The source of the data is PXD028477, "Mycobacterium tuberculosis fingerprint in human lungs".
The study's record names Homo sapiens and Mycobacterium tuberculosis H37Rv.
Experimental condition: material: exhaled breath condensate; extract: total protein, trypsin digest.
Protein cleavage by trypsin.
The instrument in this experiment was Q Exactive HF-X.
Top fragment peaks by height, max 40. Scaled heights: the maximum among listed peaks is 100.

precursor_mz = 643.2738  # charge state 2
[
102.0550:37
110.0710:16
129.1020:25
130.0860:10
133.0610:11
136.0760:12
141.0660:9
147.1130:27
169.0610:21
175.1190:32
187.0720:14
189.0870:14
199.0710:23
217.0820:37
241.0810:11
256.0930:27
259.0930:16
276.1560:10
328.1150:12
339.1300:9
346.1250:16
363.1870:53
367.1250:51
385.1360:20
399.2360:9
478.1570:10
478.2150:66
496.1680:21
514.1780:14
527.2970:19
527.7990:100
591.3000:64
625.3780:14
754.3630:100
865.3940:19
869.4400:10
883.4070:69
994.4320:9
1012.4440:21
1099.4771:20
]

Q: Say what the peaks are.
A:
147.1130	y1+
276.1560	y2+
363.1870	y3+
478.2150	y4+
591.3000	y5+
754.3630	y6+
883.4070	y7+
1012.4440	y8+
1099.4771	y9+
187.0720	b2+
129.1020	y1-H2O+
130.0860	y1-NH3+
865.3940	y7-H2O+
994.4320	y8-H2O+
169.0610	b2-H2O+
256.0930	b3-H2O+
385.1360	b4-H2O+
514.1780	b5-H2O+
102.0550	a1+
189.0870	internal SE-CO
199.0710	internal SE-H2O
217.0820	internal SE
241.0810	internal EE-H2O
259.0930	internal EE
328.1150	internal SEE-H2O
346.1250	internal SEE
136.0760	immonium Y

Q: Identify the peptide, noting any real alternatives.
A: EGSEEYLDSEK (prob. 99%)